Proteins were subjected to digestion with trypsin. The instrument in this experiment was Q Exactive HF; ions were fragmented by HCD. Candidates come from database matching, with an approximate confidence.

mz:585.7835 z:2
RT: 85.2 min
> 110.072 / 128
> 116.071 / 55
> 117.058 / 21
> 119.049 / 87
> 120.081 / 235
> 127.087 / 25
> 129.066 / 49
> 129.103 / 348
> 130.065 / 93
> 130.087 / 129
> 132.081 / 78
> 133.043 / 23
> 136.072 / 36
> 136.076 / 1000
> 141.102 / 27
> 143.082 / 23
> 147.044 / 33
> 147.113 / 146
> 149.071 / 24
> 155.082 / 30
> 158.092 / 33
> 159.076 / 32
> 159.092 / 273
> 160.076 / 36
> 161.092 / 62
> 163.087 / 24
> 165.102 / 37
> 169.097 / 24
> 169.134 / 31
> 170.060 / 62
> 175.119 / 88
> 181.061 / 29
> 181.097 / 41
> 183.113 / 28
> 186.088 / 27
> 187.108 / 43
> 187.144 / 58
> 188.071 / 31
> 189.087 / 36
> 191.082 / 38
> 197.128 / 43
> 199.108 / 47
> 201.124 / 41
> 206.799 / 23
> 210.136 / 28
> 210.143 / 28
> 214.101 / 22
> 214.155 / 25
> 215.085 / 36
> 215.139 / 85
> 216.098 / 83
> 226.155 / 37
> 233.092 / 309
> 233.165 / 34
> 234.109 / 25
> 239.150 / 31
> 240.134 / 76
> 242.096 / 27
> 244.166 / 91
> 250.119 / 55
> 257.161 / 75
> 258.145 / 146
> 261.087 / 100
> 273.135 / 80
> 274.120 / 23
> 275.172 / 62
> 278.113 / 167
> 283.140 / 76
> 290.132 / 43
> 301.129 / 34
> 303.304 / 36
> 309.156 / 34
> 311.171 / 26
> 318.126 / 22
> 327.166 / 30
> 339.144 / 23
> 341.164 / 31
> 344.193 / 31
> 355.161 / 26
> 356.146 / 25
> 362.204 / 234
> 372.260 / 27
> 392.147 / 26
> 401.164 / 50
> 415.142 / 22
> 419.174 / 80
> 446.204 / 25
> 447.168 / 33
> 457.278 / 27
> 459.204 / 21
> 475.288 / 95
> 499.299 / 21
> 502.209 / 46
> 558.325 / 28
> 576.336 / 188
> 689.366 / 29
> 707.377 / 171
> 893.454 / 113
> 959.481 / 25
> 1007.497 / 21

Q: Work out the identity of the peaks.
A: 147.113 (y1) | 275.172 (y2) | 362.204 (y3) | 475.288 (y4) | 576.336 (y5) | 707.377 (y6) | 893.454 (y7) | 1007.497 (y8) | 278.113 (b2) | 129.103 (y1-18) | 130.087 (y1-17) | 257.161 (y2-18) | 258.145 (y2-17) | 344.193 (y3-18) | 457.278 (y4-18) | 558.325 (y5-18) | 689.366 (y6-18) | 261.087 (b2-17) | 447.168 (b3-17) | 250.119 (a2) | 183.113 (internal-LS-18) | 187.144 (internal-TL-28) | 197.128 (internal-TL-18) | 201.124 (internal-LS) | 215.139 (internal-TL) | 216.098 (internal-SQ) | 273.135 (internal-NW-28) | 290.132 (internal-WM-28) | 301.129 (internal-NW) | 318.126 (internal-WM) | 401.164 (internal-WMT-18) | 419.174 (internal-WMT) | 136.076 (Y immonium) | 159.092 (W immonium)

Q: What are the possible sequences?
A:
* YNWMTLSQK: 0.90

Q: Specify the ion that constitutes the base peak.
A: Ion Y immonium is the peak at m/z 136.076: the immonium ion of tyrosine.

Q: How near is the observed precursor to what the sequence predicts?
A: Referenced to the computed m/z of 585.7842, the error is -1.3 ppm.

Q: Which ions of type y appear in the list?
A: y1, y2, y3, y4, y5, y6, y7 and y8.